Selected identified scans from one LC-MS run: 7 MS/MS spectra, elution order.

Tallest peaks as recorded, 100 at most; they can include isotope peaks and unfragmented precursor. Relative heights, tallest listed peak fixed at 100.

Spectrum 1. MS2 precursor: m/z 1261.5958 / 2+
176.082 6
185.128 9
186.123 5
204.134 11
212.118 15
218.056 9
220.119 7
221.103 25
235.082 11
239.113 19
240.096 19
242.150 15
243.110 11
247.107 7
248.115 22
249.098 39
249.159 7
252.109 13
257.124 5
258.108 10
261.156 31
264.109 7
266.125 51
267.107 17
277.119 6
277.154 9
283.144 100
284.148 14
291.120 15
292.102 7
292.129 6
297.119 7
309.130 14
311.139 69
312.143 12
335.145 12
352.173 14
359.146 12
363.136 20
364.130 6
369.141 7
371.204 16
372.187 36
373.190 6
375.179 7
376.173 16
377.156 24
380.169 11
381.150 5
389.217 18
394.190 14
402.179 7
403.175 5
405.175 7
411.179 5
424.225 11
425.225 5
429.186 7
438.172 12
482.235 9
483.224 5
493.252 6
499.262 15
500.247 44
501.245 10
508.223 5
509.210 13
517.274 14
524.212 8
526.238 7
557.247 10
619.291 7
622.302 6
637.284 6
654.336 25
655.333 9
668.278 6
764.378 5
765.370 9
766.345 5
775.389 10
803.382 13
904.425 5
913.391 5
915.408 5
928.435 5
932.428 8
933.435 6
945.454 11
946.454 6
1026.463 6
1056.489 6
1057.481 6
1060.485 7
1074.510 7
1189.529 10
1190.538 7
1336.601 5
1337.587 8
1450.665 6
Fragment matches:
- 283.144: a2
- 311.139: b2
- 500.247: y5-17
- 372.187: y4-17
- 261.156: y3
- 654.336: y6
- 389.217: y4
- 371.204: y4-18
- 242.150: int(LAG)
- 309.130: int(GNH)
- 284.148: a2 M+1
- 517.274: y5
- 509.210: int(NHEQ)
- 803.382: b7
- 438.172: int(GNHE)
- 312.143: b2 M+1
- 945.454: y8
- 243.110: int(AGN)
- 204.134: y2
- 424.225: b3
- 380.169: int(AGNH)
- 775.389: a7
- 501.245: y5-17 M+1
- 1189.529: b10
- 557.247: int(QYQH)
- 765.370: y7-17
- 932.428: b8
- 524.212: int(HEQE)
- 429.186: int(YQH)
- 1190.538: b10 M+1
- 1060.485: b9
- 405.175: int(QEF)
- 373.190: y4-17 M+1
- 933.435: b8 M+1
- 946.454: y8 M+1
- 1056.489: y9-17
- 381.150: int(NHE)
- 928.435: y8-17
- 915.408: b8-17
- 1336.601: b11
- 425.225: b3 M+1
- 186.123: y2-18
Shortlist:
- FYLAGNHEQEFLQYQHQQGGK 0.99
PTMs: none; Calculated monoisotopic mass: 2521.1775 Da; Mass error: -0.2 ppm; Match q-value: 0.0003; Measured neutral mass: 2521.177 Da

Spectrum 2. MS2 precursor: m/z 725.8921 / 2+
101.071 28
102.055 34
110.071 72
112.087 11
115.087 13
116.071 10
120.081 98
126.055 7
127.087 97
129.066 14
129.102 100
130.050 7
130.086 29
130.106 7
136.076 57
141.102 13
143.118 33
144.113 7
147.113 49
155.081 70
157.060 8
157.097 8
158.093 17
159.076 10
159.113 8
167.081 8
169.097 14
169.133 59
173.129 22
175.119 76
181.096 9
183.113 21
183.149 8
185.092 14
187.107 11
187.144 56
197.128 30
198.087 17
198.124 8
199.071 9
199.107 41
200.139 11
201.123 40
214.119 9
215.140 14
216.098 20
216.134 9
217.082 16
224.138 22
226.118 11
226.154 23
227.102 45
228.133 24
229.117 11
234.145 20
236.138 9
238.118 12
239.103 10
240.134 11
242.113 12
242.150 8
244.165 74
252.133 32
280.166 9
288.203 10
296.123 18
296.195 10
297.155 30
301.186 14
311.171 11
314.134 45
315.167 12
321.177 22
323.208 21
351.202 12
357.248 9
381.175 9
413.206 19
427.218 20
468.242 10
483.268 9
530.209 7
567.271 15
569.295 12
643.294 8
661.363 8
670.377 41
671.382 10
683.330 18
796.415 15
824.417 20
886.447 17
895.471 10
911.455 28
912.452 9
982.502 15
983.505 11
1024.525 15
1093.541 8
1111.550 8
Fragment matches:
- 129.102: y1-18
- 244.165: y2
- 187.144: a2
- 147.113: y1
- 670.377: y6
- 102.055: imm E
- 197.128: b2-18
- 130.086: y1-17
- 226.154: y2-18
- 886.447: y8
- 215.140: b2
- 351.202: b4-18
- 671.382: y6 M+1
- 357.248: y3
- 130.106: y1-18 M+1
Shortlist:
- TLPGPVTDPSELPK 0.90
PTMs: none; Calculated monoisotopic mass: 1449.7715 Da; Mass error: -1.3 ppm; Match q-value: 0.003; Measured neutral mass: 1449.770 Da

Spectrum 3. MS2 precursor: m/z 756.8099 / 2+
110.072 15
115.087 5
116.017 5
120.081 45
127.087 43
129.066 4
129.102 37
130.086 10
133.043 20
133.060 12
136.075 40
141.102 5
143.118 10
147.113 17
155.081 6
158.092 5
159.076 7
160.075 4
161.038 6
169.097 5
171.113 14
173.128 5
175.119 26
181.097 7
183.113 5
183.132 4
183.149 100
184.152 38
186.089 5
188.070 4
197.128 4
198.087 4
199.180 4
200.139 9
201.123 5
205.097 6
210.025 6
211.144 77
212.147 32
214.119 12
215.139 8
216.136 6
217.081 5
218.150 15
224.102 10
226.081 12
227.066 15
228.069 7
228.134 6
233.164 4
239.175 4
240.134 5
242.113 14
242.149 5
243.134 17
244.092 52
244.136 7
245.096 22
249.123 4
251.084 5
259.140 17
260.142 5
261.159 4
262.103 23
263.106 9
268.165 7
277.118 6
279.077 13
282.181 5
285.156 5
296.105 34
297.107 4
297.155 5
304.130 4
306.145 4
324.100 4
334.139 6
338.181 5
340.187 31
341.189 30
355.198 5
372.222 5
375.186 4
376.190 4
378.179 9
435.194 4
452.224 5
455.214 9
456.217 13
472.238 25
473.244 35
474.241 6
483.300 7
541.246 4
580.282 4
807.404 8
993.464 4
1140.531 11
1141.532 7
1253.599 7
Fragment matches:
- 120.081: imm F
- 136.075: imm Y
- 129.102: y1-18
- 296.105: a2
- 133.043: a1
- 147.113: y1
- 218.150: y2
- 130.086: y1-17
- 200.139: y2-18
- 378.179: y3
- 201.123: y2-17
- 297.107: a2 M+1
- 541.246: y4
- 324.100: b2
Shortlist:
- C(+57.02)YDGSLFEYC(+57.02)AK 0.98
PTMs: carbamidomethylation on C1 and carbamidomethylation on C10; Calculated monoisotopic mass: 1511.6061 Da; Mass error: -0.6 ppm; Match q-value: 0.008; Measured neutral mass: 1511.605 Da

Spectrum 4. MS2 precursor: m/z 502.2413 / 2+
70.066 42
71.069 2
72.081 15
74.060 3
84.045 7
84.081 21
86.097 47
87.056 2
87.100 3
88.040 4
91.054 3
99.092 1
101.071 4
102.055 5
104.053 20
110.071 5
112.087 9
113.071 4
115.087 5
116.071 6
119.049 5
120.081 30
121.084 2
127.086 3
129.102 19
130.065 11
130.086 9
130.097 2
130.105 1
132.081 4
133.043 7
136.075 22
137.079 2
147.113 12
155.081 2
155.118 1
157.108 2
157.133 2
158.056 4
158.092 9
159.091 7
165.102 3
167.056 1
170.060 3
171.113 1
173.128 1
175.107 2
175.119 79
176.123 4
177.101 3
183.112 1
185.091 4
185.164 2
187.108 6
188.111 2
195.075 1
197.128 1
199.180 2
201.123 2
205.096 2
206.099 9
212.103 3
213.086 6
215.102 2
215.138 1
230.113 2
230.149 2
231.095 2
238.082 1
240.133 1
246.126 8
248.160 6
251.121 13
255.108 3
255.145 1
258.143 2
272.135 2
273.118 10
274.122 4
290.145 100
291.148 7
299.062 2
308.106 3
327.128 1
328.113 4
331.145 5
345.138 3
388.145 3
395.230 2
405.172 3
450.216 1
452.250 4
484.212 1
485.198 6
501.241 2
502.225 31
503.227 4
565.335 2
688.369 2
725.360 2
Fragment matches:
- 86.097: imm L/I
- 120.081: imm F
- 84.081: imm K-17
- 104.053: imm M
- 129.102: y1-18
- 251.121: a2
- 147.113: y1
- 130.086: y1-17
- 133.043: imm C(cam)
- 248.160: y2
- 331.145: int(C(+57.02)IG)
- 452.250: y4
- 74.060: imm T
- 87.100: imm L/I M+1
- 121.084: imm F M+1
- 565.335: y5
- 230.149: y2-18
- 725.360: y6
- 395.230: y3
Shortlist:
- MFC(+57.02)IGFTK 0.99
PTMs: carbamidomethylation on C3; Calculated monoisotopic mass: 1002.4667 Da; Mass error: +1.3 ppm; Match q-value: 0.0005; Measured neutral mass: 1002.468 Da

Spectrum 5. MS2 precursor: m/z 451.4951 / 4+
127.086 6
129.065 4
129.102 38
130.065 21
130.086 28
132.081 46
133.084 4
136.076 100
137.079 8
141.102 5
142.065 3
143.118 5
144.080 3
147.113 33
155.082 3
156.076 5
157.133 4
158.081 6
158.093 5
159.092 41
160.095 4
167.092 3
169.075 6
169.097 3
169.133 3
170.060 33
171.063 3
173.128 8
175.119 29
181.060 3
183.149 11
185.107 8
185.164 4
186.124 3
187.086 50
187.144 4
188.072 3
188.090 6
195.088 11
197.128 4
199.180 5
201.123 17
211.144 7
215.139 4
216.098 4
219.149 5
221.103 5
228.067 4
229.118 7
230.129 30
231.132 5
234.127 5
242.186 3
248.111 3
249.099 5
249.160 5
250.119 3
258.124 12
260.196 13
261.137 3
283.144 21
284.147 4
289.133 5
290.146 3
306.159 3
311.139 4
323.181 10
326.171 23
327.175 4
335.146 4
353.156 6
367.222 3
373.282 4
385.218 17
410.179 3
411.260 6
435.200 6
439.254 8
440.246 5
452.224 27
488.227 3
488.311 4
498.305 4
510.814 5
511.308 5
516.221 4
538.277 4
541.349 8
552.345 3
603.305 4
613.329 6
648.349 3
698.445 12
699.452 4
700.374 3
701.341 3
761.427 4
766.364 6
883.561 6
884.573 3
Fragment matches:
- 136.076: imm Y
- 159.092: imm W
- 129.102: y1-18
- 147.113: y1
- 230.129: a2
- 130.086: y1-17
- 326.171: int(PLD)
- 260.196: y2
- 258.124: b2
- 698.445: y6
- 323.181: int(HGK)
- 137.079: imm Y M+1
- 439.254: int(PLDI)
- 883.561: y8
- 353.156: int(SQH)
- 510.814: y9(2+)
- 231.132: a2 M+1
- 373.282: y3
- 160.095: imm W M+1
- 335.146: int(SQH-18)
- 488.311: y4
- 327.175: int(PLD) M+1
- 699.452: y6 M+1
- 516.221: int(YSQH)
- 187.144: y3(2+)
- 242.186: y2-18
- 410.179: int(SQHG)
Shortlist:
- AWFYSQHGKPLDILK 0.99
PTMs: none; Calculated monoisotopic mass: 1801.9515 Da; Mass error: -0.1 ppm; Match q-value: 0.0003; Measured neutral mass: 1801.951 Da

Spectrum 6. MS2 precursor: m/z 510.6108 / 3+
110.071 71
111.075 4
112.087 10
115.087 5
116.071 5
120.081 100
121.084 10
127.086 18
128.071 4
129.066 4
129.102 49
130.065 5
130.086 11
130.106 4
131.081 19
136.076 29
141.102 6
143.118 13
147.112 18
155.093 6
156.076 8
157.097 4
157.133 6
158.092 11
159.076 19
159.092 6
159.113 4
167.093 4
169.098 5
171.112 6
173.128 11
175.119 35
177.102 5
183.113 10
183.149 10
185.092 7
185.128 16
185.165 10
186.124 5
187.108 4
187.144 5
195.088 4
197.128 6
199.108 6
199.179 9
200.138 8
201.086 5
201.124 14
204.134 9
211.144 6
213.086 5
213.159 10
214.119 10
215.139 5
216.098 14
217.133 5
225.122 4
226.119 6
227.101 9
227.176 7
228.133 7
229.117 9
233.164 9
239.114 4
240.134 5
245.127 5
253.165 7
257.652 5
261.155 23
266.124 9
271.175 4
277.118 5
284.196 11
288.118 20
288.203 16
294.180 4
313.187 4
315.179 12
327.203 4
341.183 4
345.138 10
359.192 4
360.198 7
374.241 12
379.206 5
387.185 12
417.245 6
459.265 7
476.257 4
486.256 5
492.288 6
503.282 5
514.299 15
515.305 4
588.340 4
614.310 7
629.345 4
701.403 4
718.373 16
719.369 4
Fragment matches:
- 129.102: y1-18
- 261.155: y3
- 288.118: b3
- 131.081: y3(2+)
- 159.076: b2
- 147.112: y1
- 718.373: y7
- 374.241: y4
- 387.185: b4
- 130.086: y1-17
- 204.134: y2
- 614.310: y6-17
- 503.282: y5
- 186.124: y2-18
- 486.256: b5
- 130.106: y1-18 M+1
- 359.192: a4
- 187.108: y2-17
Shortlist:
- SAEVVNIVSQELGGK 0.99
PTMs: none; Calculated monoisotopic mass: 1528.8097 Da; Mass error: +0.6 ppm; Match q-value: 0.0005; Measured neutral mass: 1528.811 Da

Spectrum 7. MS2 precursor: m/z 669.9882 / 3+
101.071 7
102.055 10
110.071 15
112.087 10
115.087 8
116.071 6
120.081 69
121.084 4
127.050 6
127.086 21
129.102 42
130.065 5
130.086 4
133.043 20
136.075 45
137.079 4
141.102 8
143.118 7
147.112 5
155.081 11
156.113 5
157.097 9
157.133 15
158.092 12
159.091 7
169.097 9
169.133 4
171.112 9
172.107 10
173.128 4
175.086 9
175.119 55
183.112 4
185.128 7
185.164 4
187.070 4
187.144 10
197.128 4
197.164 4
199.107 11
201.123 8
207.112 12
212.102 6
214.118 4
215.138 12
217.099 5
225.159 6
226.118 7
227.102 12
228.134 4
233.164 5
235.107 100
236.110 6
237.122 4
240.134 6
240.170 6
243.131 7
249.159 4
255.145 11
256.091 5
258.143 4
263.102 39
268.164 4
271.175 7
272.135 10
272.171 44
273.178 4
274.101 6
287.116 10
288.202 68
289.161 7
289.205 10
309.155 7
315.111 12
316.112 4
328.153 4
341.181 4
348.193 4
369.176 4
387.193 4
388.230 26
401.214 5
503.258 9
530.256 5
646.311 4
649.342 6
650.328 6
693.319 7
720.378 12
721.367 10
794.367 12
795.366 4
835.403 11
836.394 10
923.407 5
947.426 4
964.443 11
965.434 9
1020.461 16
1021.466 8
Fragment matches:
- 120.081: imm F
- 175.119: y1
- 136.075: imm Y
- 272.171: y2
- 129.102: a2
- 133.043: imm C(cam)
- 1020.461: y8
- 794.367: y6
- 158.092: y1-17
- 315.111: int(PGC(+57.02))
- 255.145: y2-17
- 102.055: imm E
- 112.087: imm R-17
- 157.097: b2
- 1021.466: y8 M+1
- 693.319: y5
- 240.134: int(GLS-18)
- 401.214: y3
- 530.256: y4
- 923.407: y7
- 258.143: int(GLS)
- 795.366: y6 M+1
- 121.084: imm F M+1
- 137.079: imm Y M+1
- 348.193: int(LSF)
- 316.112: int(PGC(+57.02)) M+1
Shortlist:
- GVLGLSFPGC(+57.02)PETYEEPR 0.98
PTMs: carbamidomethylation on C10; Calculated monoisotopic mass: 2006.9408 Da; Mass error: +1.0 ppm; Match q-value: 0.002; Measured neutral mass: 2006.943 Da
Probably co-isolated: DFLEDAFNVNR/2 at m/z 670.32, with b2 263.102, y2 289.161, y3 388.230, y5 649.342, y6 720.378, y7 835.403, y8 964.443

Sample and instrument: Digestion enzyme: trypsin. Ion dissociation was performed by HCD.